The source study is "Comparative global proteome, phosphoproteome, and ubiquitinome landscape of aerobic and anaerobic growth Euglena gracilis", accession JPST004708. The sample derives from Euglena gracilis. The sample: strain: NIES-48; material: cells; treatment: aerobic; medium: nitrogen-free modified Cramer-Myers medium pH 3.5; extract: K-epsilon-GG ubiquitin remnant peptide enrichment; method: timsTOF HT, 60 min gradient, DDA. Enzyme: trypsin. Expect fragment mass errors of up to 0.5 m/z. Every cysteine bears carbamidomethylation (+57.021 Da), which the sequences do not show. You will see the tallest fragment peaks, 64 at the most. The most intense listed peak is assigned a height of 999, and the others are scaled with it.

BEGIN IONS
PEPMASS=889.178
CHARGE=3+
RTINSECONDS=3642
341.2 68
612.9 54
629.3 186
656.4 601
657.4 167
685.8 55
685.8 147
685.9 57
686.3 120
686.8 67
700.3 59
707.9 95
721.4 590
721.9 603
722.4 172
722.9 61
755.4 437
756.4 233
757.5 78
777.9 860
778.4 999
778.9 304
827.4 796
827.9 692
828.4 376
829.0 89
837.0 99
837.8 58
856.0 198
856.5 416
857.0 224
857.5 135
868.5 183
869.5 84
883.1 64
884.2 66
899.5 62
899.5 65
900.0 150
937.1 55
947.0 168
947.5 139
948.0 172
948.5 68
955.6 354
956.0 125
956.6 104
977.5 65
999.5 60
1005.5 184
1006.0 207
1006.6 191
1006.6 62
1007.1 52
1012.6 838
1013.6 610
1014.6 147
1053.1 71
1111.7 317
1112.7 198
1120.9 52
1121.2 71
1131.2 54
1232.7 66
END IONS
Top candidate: VSEVFHARLSMLAIVGSIVPELLGK
Estimated probability: 90%
Next best: none found
PTMs: none | Chemical formula: C122H205N31O33S
Explained peaks: 656.4 (y6); 755.4 (y7); 868.5 (y8); 955.6 (y9); 1012.6 (y10); 1111.7 (y11); 612.9 (y12 2+); 1053.1 (y20 2+); 629.3 (b11 2+); 685.8 (b12 2+); 721.9 (b13 2+); 778.4 (b14 2+); 827.9 (b15 2+); 856.0 (b16 2+); 900.0 (b17 2+); 956.0 (b18 2+); 1006.0 (b19 2+); 947.0 (b18-H2O 2+); 883.1 (prec-H2O 3+); 657.4 (y6 M+1); 756.4 (y7 M+1); 869.5 (y8 M+1); 1013.6 (y10 M+1); 1112.7 (y11 M+1)